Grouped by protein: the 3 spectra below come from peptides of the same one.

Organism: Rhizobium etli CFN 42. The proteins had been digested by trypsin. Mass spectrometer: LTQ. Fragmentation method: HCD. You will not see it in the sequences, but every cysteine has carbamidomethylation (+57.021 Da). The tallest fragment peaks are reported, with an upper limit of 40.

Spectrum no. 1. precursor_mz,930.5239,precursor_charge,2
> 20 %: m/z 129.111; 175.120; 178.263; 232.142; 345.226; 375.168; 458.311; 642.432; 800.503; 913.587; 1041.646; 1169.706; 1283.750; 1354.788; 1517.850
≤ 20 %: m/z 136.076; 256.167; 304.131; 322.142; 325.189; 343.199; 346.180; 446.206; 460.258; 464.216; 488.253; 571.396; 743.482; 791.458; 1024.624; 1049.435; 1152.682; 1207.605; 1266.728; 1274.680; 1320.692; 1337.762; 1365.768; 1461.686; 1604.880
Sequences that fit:
#1 AALSYANQQLGTALLLGR | very strong, 99%
Peak identities: 136.08 is imm(Y), 175.12 is y1, 232.14 is y2, 256.17 is b3, 304.13 is SYA-H2O internal, 322.14 is SYA internal, 325.19 is b4-H2O, 343.20 is b4, 345.23 is y3, 458.31 is y4, 488.25 is b5-H2O, 571.40 is y5, 642.43 is y6, 743.48 is y7, 800.50 is y8, 913.59 is y9, 1024.62 is y10-NH3, 1041.65 is y10, 1152.68 is y11-NH3, 1169.71 is y11, 1266.73 is y12-NH3, 1283.75 is y12, 1337.76 is y13-NH3, 1354.79 is y13, 1517.85 is y14, 1604.88 is y15

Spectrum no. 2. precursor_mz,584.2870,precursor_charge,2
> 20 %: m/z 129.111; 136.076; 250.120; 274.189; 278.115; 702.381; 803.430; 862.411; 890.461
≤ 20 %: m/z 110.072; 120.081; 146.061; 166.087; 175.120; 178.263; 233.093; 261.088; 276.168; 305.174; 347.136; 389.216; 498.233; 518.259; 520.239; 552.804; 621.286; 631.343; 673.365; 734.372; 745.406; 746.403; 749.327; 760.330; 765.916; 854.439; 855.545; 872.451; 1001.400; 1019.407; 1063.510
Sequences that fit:
#1 NYSTALEDVR | very strong, 99%
Peak identities: 136.08 is imm(Y), 175.12 is y1, 250.12 is a2, 261.09 is b2-NH3, 274.19 is y2, 278.12 is b2, 347.14 is b3-H2O, 389.22 is y3, 518.26 is y4, 631.34 is y5, 702.38 is y6, 803.43 is y7, 872.45 is y8-H2O, 890.46 is y8

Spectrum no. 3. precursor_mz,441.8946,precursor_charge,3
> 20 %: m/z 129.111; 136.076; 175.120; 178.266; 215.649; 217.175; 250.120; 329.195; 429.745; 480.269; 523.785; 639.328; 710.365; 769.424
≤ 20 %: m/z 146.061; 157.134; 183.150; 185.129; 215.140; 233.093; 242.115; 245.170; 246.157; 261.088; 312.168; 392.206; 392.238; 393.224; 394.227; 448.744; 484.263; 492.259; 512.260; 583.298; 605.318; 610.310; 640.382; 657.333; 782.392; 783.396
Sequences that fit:
#1 NYSTALEDVRR | very strong, 99%
Peak identities: 136.08 is imm(Y), 157.13 is AL-CO internal, 175.12 is y1, 185.13 is AL internal, 215.65 is y3 2+, 250.12 is a2, 261.09 is b2-NH3, 394.23 is y6 2+, 429.75 is y7 2+, 480.27 is y8 2+, 523.79 is y9 2+, 605.32 is y10 2+, 657.33 is y5-NH3
Probably mixed in: GSPLALAQAHEAR (3+), giving 242.12 is b3, 246.16 is y2, 512.26 is y4, 583.30 is y5, 782.39 is y7

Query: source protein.
Malate dehydrogenase (Oxaloacetate-decarboxylating) protein (tme, Q2KD75).

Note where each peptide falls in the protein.
AALSYANQQLGTALLLGR (467-484), NYSTALEDVR (567-576), NYSTALEDVRR (567-577).

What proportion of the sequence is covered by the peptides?
The peptides include 29 of the 760 residues of the protein (4%).